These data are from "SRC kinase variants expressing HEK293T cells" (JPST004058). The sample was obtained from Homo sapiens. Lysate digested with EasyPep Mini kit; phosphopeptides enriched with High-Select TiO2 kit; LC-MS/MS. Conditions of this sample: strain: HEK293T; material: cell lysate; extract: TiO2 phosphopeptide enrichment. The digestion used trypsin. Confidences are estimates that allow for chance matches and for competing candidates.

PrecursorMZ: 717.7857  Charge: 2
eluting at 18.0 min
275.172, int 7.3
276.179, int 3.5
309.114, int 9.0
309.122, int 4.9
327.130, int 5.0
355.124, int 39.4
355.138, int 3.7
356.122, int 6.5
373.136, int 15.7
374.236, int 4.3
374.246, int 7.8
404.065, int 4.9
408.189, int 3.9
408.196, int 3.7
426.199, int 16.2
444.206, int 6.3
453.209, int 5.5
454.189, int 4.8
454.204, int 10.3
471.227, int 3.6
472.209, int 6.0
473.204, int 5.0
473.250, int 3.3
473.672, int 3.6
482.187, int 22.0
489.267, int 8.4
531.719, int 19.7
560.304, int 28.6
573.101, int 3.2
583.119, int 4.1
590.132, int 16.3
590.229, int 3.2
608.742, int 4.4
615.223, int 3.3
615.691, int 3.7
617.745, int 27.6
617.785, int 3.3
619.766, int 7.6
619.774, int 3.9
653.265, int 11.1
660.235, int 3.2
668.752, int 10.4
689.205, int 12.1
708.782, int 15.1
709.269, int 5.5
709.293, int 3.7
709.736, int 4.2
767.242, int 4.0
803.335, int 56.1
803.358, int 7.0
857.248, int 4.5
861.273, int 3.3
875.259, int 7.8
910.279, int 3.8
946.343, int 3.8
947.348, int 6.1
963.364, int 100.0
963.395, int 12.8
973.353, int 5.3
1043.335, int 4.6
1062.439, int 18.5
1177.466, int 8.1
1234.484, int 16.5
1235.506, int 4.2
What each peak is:
275.172  y2
374.236  y3
489.267  y4
560.304  y5
803.335  y6
963.364  y7
482.187  y7(2+)
1062.439  y8
531.719  y8(2+)
1177.466  y9
1234.484  y10
617.745  y10(2+)
653.265  y11(2+)
373.136  b4
472.209  b5
875.259  b7
946.343  y7-17
473.672  y7-17(2+)
608.742  y10-18(2+)
355.124  b4-18
454.189  b5-18
857.248  b7-18
708.782  prec-18(2+)
709.269  prec-17(2+)
404.065  C[+57.0215]Y[+79.9663] internal
590.132  C[+57.0215]Y[+79.9663]AD internal
Peptide candidates: {"EAGDVC[+57.0215]Y[+79.9663]ADVQK": "99%"}
Molecular formula: C56H88N15O25PS; Explained intensity: 68%; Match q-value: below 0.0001; Protein's organism: Homo sapiens; Residues whose order the peaks leave open: Q11-K12